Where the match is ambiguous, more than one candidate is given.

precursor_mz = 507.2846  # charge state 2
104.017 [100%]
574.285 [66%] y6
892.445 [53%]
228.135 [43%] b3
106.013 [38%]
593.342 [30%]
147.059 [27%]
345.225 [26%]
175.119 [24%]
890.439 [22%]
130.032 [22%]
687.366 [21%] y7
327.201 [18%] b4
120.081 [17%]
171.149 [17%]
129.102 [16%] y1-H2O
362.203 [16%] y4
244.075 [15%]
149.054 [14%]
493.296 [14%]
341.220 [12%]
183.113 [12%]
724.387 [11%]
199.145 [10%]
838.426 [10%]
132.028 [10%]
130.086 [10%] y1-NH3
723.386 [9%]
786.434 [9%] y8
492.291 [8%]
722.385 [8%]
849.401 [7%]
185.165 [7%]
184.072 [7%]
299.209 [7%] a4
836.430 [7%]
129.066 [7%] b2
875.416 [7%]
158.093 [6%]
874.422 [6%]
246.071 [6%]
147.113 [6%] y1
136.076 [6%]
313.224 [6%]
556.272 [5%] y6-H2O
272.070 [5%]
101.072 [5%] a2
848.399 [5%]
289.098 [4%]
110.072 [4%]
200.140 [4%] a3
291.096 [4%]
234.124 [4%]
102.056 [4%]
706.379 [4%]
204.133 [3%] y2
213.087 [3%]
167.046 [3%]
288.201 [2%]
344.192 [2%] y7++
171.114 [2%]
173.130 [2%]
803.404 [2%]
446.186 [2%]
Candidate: GAVVLPN[Deamidated]GTGK (0.98)
Mods: deamidation on N7 | Error: -0.7 ppm | Intensity explained: 28% | Cleavages seen: 7 of 10 | Protein match: Large ribosomal subunit protein uL1 (rplA, Q06797) | Observed mass: 1012.555 Da

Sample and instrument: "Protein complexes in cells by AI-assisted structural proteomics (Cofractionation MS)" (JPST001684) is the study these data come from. The sample derives from Bacillus subtilis subsp. subtilis str. 168. Conditions of this sample: strain: 168. The enzyme used for digestion was trypsin. Instrument | Q Exactive.